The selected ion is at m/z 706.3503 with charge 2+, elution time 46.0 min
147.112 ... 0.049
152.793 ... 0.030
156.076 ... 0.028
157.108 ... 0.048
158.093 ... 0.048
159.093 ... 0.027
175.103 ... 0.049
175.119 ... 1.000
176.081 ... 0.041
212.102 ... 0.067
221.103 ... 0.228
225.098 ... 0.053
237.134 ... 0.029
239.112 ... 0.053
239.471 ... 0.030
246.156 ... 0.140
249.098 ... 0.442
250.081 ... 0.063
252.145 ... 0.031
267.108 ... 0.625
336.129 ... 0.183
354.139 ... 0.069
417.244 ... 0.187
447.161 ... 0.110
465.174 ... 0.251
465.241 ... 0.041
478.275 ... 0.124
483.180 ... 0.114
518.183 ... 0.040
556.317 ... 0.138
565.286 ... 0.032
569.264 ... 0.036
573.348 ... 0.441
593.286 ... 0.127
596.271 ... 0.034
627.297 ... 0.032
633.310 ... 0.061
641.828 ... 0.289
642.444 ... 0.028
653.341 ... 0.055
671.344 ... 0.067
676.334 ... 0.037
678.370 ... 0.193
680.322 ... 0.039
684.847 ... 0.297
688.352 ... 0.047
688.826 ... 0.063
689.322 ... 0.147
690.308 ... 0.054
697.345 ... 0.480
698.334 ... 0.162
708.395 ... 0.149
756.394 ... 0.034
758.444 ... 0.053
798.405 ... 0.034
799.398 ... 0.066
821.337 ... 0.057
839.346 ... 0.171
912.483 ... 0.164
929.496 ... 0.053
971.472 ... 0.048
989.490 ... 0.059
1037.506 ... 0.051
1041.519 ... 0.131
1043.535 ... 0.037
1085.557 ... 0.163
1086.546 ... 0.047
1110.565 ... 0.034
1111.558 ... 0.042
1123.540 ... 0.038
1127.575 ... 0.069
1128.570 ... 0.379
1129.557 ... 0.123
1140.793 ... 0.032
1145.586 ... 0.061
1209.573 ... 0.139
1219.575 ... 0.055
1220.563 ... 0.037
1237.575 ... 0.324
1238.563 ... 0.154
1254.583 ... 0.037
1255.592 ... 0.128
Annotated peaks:
y1: 175.119
y3: 417.244
y4: 573.348
y9: 1145.586
y10++: 641.828
b2: 267.108
b3: 354.139
b4: 483.180
b5: 596.271
b7: 839.346
b10: 1237.575
y1-H2O: 157.108
y1-NH3: 158.093
y4-NH3: 556.317
y5-NH3: 671.344
y6-NH3: 799.398
y7-NH3: 912.483
y8-NH3: 1041.519
y9-H2O: 1127.575
y9-NH3: 1128.570
y10-NH3++: 633.310
b2-H2O: 249.098
b3-H2O: 336.129
b4-H2O: 465.174
b7-H2O: 821.337
b10-H2O: 1219.575
b10-NH3: 1220.563
a2: 239.112
a10: 1209.573
precursor-H2O++: 697.345
HS internal: 225.098
Suggested sequence: EHSELQDRLER
Est. probability: 99%
Monoisotopic mass: 1410.6852 Da
Precursor mass error: +0.6 ppm
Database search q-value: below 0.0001
Protein match: B-cell receptor-associated protein 29 (BCAP29, Q9UHQ4)
Observed mass: 1410.686 Da
Stretches of unproven order: Q6-D7, L9-E10

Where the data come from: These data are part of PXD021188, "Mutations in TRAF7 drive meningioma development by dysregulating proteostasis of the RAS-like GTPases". The sample was prepared from Homo sapiens. Recorded for this sample: material: primary meningeal cells; extract: tryptic digest, total proteome. Enzyme used for proteolysis: trypsin. Data were collected on Q Exactive HF.